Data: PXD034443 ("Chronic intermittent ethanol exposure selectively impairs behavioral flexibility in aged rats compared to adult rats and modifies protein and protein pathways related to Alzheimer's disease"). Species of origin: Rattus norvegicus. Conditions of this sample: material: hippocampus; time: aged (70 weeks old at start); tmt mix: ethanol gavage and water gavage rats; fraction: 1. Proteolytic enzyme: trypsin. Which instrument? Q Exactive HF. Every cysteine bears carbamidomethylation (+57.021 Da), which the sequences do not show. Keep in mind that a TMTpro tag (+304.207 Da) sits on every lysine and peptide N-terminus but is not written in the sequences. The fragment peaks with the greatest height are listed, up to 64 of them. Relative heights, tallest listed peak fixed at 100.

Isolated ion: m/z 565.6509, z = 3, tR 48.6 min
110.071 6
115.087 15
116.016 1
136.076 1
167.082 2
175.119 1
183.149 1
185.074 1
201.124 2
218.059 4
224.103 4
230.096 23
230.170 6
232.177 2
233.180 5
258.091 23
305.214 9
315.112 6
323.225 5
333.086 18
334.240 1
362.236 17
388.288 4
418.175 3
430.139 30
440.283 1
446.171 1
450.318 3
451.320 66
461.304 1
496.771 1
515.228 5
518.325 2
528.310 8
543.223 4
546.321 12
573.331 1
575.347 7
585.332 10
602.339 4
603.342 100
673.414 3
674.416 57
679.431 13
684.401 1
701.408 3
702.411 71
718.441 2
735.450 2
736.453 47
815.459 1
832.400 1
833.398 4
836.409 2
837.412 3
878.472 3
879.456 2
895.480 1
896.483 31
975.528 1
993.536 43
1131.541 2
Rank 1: GPSGVPCGDIK
P(correct): 99%
Calculated monoisotopic mass: 1693.9318 Da
Explained intensity: 86%
Bond coverage: 9 of 10
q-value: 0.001
Species: Rattus norvegicus
Measured neutral mass: 1693.931 Da
Annotation:
mz,ion
218.06,internal-CG
230.10,internal-PC-CO
258.09,internal-PC
305.21,whole tag
315.11,internal-PCG
333.09,internal-CGD
334.24,a1
362.24,b1
430.14,internal-PCGD
446.17,internal-CGDI
451.32,y1
518.33,a3
528.31,b3-H2O
543.22,internal-PCGDI
546.32,b3
575.35,a4
585.33,b4-H2O
603.34,b4
674.42,a5
679.43,y3
684.40,b5-H2O
702.41,b5
718.44,y4-H2O
736.45,y4
878.47,y5-H2O
879.46,y5-NH3
896.48,y5
975.53,y6-H2O
993.54,y6
1131.54,b9